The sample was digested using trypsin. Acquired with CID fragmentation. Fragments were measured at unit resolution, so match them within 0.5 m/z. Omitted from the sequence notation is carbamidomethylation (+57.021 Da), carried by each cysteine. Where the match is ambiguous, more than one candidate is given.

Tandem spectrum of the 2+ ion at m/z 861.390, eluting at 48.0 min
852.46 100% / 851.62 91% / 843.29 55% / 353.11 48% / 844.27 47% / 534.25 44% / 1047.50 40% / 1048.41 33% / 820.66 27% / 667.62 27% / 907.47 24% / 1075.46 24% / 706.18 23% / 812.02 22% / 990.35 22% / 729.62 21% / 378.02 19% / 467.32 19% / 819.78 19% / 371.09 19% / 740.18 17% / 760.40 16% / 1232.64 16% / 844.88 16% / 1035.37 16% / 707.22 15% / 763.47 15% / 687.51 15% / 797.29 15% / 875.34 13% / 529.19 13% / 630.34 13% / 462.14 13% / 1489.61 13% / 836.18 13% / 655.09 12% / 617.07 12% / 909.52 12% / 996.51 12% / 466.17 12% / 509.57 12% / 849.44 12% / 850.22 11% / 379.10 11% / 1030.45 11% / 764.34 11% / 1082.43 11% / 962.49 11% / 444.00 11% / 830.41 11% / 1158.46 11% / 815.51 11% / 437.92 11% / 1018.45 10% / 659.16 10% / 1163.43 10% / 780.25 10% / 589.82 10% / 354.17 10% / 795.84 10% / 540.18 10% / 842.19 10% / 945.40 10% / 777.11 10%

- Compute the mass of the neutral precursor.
  1720.765 Da. Working: subtract the proton mass 1.00728 from the m/z, then multiply by 2.

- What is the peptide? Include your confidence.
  {"(-17.03)-QNYTGQGDDLIYHSK": "99%"}

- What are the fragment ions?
    534.25 y4
  760.40 y6
  875.34 y7
  990.35 y8
  1047.50 y9
  1232.64 y11
  617.07 y11^2
  1075.46 b10
  630.34 y5-17
  1030.45 y9-17
  529.19 b5-18
  945.40 b9-17
  462.14 a4
  371.09 b3-18 or y3
  852.46 parent-18^2
  1048.41 y9 isotope

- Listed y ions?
  y4, y6, y7, y8, y9 and y11.

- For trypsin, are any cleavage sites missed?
  Missed cleavages: none.

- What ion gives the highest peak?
  At m/z 852.46: parent-18^2, corresponding to the whole peptide after loss of water.

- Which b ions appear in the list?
  b10.